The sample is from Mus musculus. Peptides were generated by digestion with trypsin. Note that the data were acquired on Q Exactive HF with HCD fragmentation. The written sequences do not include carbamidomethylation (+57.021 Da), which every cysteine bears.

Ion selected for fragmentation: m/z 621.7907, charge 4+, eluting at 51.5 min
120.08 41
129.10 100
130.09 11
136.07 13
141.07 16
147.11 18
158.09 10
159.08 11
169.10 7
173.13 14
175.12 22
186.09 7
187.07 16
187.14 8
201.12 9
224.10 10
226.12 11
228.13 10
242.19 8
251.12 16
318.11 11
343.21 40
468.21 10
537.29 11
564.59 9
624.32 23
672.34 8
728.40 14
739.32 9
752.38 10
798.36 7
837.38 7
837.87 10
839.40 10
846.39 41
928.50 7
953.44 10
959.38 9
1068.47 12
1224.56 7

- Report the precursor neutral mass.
  The calculation (m/z − 1.00728) × 4 returns 2483.134 Da.

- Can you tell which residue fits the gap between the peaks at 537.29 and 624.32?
  It works out to 87.03, which fits serine (S) (residue mass 87.03).

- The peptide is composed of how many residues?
  It contains 24 residues.

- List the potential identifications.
  ADMFSLKPPGTDGVDNSQSGHPAR
Assignment confidence: 99%

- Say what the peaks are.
  imm(F) (120.08); y1-NH3 (158.09); a2 (159.08); int(PA) (169.10); int(SL-CO) (173.13); y1 (175.12); b2 (187.07); int(SL) (201.12); int(LK) (242.19); b3 (318.11); y3 (343.21); int(PPGTD) (468.21); y5 (537.29); y17+++ (564.59); y6 (624.32); y7 (752.38); y17-H2O++ (837.38); y17-NH3++ (837.87); y8 (839.40); y17++ (846.39); y9 (953.44); y10 (1068.47); y12 (1224.56)